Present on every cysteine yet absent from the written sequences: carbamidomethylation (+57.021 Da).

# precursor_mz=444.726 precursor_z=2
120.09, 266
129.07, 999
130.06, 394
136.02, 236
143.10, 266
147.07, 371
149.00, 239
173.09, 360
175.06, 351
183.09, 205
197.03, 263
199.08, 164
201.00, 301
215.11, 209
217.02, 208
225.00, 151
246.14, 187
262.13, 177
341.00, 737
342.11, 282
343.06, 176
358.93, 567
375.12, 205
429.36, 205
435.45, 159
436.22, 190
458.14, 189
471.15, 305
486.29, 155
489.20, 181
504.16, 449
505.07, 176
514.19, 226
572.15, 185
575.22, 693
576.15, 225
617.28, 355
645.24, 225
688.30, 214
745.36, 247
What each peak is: [(175.06, "y1"), (246.14, "y2"), (375.12, "y3"), (504.16, "y4"), (575.22, "y5"), (688.30, "y6"), (201.00, "b2"), (514.19, "b5"), (183.09, "b2-H2O"), (173.09, "a2"), (505.07, "y4 isotope"), (576.15, "y5 isotope")]
Proposed peptide: EALAEEAR (firm, 99%)
Molecular formula: C36H61N11O15
Theoretical neutral mass: 887.4349 Da
Matched intensity: 31%
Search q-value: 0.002

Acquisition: Sample source (organism): Exaiptasia diaphana. Recorded for this sample: material: host tissue fraction (symbionts removed). Digestion of the proteins employed trypsin. Instrument used: Orbitrap Fusion Lumos. Fragmentation used: HCD. MS2 resolution: low (0.5 m/z tolerance).